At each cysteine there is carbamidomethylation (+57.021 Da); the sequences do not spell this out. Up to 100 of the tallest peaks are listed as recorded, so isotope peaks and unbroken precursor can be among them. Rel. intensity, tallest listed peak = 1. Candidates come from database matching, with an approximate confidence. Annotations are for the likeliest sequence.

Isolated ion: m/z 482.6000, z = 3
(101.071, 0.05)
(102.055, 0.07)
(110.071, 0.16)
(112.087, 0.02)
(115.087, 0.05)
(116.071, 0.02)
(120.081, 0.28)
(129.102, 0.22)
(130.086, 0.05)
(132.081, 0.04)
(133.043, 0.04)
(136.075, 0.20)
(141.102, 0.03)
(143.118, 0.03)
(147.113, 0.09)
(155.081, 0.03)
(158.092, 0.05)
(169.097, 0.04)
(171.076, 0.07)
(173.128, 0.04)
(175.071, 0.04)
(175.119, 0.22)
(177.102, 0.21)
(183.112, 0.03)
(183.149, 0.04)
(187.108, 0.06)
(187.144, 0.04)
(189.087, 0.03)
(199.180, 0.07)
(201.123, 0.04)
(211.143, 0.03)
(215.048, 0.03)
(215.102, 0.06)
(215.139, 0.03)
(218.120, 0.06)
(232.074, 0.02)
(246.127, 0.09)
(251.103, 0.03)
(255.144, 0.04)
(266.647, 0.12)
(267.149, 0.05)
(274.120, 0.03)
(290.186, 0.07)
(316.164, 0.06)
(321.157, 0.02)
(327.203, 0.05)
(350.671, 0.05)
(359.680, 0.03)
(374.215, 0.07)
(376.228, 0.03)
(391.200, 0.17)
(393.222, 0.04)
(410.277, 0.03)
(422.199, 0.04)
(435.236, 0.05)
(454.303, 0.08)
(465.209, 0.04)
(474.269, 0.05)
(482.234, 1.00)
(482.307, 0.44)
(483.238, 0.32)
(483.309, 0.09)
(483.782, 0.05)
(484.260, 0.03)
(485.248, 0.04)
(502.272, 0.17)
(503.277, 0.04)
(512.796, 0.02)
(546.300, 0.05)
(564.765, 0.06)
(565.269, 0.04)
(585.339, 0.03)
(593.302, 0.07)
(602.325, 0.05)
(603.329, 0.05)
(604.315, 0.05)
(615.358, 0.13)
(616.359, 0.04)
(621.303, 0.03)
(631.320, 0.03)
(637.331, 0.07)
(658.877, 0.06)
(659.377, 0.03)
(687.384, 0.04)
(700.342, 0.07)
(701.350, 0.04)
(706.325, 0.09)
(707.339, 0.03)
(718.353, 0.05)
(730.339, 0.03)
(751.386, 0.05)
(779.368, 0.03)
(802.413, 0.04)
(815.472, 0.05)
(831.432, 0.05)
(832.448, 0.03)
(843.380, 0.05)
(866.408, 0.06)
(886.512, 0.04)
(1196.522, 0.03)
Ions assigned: 175.119 = y(1); 393.222 = y(3); 593.302 = y(5); 474.269 = y(8)^2; 602.325 = y(10)^2; 158.092 = y(1)-NH3; 102.055 = a(1); 215.139 = a(2); 101.071 = imm Q; 112.087 = imm R-NH3; 120.081 = imm F
Putative peptide: ELQQLLQEAFAR
Probability correct: 55%
Other contenders: anything else, probability 45%

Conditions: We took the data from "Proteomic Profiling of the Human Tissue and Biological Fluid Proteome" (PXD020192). The specimen is from Homo sapiens. Recorded for this sample: material: frontal cortex; clinical group: normal. The peptides come from proteins digested with trypsin. Note that the data were acquired on Q Exactive HF with HCD fragmentation.